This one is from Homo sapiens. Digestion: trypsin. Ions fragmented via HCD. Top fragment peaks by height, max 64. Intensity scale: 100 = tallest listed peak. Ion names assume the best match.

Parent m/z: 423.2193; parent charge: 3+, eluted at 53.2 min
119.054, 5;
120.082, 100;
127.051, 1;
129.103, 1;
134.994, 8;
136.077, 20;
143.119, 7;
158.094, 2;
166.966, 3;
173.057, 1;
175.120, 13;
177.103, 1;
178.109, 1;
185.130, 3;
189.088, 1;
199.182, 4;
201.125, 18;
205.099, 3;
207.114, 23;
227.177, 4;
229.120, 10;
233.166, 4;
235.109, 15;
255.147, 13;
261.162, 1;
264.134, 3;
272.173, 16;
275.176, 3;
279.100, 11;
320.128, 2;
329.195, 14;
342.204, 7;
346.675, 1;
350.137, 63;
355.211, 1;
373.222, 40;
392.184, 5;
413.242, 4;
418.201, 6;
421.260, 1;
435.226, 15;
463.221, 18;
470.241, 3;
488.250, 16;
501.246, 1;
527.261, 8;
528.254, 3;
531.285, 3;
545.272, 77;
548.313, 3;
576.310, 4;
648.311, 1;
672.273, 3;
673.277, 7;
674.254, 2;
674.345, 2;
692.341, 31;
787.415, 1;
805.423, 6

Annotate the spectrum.
175.120 [y1 +R] | 272.173 [y2 +P] | 373.222 [y3 +T] | 488.250 [y4 +D] | 545.272 [y5 +G] | 692.341 [y6 +F] | 346.675 [y6++] | 805.423 [y7 +L] | 235.109 [b2 +AY] | 350.137 [b3 +D] | 463.221 [b4 +I] | 576.310 [b5 +L] | 158.094 [y1-NH3] | 255.147 [y2-NH3] | 355.211 [y3-H2O] | 178.109 [y3-H2O++] | 470.241 [y4-H2O] | 527.261 [y5-H2O] | 264.134 [y5-H2O++] | 787.415 [y7-H2O] | 207.114 [a2] | 435.226 [a4] | 548.313 [a5] | 173.057 [internal GD] | 177.103 [internal FG-CO] | 199.182 [internal IL-CO] | 201.125 [internal DI-CO] | 205.099 [internal FG] | 227.177 [internal IL] | 229.120 [internal DI] | 233.166 [internal LF-CO] | 261.162 [internal LF] | 279.100 [internal YD] | 320.128 [internal FGD] | 342.204 [internal DIL] | 392.184 [internal YDI] | 120.082 [imm F] | 136.077 [imm Y]

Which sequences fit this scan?
1. AYDILFGDTPR	almost certain, 99%